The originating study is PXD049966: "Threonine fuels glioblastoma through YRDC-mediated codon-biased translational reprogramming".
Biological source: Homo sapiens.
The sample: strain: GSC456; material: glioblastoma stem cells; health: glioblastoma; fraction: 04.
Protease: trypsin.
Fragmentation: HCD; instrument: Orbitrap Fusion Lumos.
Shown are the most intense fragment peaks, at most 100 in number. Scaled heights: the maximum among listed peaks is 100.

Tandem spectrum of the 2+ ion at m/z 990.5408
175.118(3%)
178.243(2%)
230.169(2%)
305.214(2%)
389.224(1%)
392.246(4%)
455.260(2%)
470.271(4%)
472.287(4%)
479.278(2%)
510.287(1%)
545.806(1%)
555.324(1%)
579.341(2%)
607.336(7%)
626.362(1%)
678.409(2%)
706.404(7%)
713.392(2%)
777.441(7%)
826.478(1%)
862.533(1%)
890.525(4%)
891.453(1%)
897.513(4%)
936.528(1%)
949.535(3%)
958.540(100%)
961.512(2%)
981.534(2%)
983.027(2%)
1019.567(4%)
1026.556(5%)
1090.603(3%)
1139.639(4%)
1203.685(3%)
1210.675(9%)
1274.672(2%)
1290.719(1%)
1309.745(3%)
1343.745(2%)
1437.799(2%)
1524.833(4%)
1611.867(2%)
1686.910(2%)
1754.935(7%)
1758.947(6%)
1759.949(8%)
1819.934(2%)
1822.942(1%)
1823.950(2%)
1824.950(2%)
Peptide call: (+304.21)-SSQVAIEALSAM(+15.99)PTVR (prob. 99%)
Monoisotopic mass: 1979.0682 Da
Explained intensity: 80%
Bond coverage: 12 of 15
Source protein: Antigen peptide transporter 1 (TAP1, Q03518)
Position in protein: 363-378
Species: Homo sapiens
Measured neutral mass: 1979.067 Da
Peak identities: 958.540 -> precursor-64^2+, 1210.675 -> y12-64, 706.404 -> b4, 777.441 -> b5, 607.336 -> b3, 1026.556 -> y10-64, 890.525 -> b6, 1019.567 -> b7, 472.287 -> y4, 1524.833 -> y15-64, 392.246 -> b1, 1139.639 -> y11-64, 897.513 -> y9-64, 1090.603 -> b8, 1203.685 -> b9, 1309.745 -> y13-64, 175.118 -> y1, 678.409 -> a4, 1274.672 -> y12, 961.512 -> y9, 305.214 -> whole tag, 713.392 -> y7-64, 579.341 -> a3, 1343.745 -> b11-18, 479.278 -> b2, 981.534 -> precursor-18^2+, 455.260 -> y4-17, 1437.799 -> y14-64, 826.478 -> y8-64, 862.533 -> a6, 555.324 -> y5-64, 626.362 -> y6-64, 1290.719 -> b10